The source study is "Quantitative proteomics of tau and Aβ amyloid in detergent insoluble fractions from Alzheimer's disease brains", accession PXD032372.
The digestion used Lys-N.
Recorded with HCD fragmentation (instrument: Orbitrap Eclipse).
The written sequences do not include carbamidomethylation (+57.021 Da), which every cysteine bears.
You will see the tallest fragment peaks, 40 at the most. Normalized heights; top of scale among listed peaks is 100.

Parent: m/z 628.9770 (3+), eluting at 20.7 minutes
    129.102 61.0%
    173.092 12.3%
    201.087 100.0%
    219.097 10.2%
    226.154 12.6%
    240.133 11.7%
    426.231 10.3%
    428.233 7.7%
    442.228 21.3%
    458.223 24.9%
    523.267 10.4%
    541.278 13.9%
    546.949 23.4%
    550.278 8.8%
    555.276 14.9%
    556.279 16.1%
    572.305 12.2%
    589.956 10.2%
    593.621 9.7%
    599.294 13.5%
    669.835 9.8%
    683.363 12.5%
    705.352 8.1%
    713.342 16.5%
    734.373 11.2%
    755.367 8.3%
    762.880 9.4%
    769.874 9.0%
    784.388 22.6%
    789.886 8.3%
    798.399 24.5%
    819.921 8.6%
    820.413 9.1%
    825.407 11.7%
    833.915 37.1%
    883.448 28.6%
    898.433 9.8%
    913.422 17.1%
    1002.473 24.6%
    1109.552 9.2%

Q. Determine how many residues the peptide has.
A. 18 amino acid residues.

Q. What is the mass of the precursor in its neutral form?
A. 1883.909 Da, found by subtracting 1.00728 from the m/z and multiplying the difference by 3.

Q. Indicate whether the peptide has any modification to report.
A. No reportable modification.

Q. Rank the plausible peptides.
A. KEEAPKAEPEKTEGAAEA
ID confidence: 99%

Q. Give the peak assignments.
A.
201.087,y2-H2O
219.097,y2
226.154,int PK
240.133,b2-H2O
426.231,int EAPK
442.228,b8^2
458.223,b4
555.276,b5
683.363,b6
705.352,y14-H2O^2
734.373,b13^2
762.880,b14^2
789.886,b15-NH3^2
798.399,b15^2
825.407,b16-NH3^2
833.915,b16^2
883.448,b8
898.433,b17^2
1002.473,y10
1109.552,b10

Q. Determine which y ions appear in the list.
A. y2 and y10.

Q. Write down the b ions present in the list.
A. b4, b5, b6, b8, b10, b13, b14, b15, b16 and b17.

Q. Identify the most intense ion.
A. The signal at m/z 201.087 corresponds to y2-H2O, namely the last 2 residues (EA), charge 1+ after loss of water.